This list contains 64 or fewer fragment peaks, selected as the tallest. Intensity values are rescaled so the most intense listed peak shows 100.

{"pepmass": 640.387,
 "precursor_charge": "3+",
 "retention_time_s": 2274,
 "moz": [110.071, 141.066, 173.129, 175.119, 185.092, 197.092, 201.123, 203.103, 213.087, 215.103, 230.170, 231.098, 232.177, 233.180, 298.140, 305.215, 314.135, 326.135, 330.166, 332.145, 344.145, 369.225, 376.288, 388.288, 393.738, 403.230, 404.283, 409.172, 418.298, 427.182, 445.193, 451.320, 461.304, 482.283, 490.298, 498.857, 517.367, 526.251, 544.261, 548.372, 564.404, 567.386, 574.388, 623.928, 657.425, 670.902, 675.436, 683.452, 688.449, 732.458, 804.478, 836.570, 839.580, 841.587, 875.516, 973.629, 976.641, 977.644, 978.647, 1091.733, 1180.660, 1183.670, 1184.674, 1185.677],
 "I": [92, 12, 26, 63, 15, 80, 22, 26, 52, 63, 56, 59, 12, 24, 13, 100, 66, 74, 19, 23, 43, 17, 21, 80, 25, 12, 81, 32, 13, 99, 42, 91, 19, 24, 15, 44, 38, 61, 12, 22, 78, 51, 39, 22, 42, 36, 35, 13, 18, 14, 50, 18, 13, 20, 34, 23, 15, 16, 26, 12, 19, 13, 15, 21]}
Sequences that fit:
1. [Acetyl]-ATETVELHK[TMTpro]LK[TMTpro]: very strong, 99%
Modified residues: acetylation on the N-terminus, a TMTpro tag on K9 and a TMTpro tag on K11 | Chemical formula: C74[13C]14H149N17[15N]4O25 | Matched intensity: 47% | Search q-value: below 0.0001 | Species: Homo sapiens | Residues the ladder does not order: A1-T2
Explained peaks:
451.320,y1
564.404,y2
498.857,y3^2+
567.386,y4^2+
623.928,y5^2+
688.449,y6^2+
215.103,b2
344.145,b3
445.193,b4
544.261,b5
197.092,b2-18
326.135,b3-18
427.182,b4-18
526.251,b5-18
314.135,int TET-18
330.166,int ETV
332.145,int TET
683.452,int LHK[TMTpro]
110.071,imm. H
305.215,cleaved tag

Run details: The sample material stems from Homo sapiens. The sample: strain: LNCaP; material: nuclear lysate. Digestion: trypsin. Tandem mass spectra were obtained on Orbitrap Exploris 480 by means of HCD fragmentation.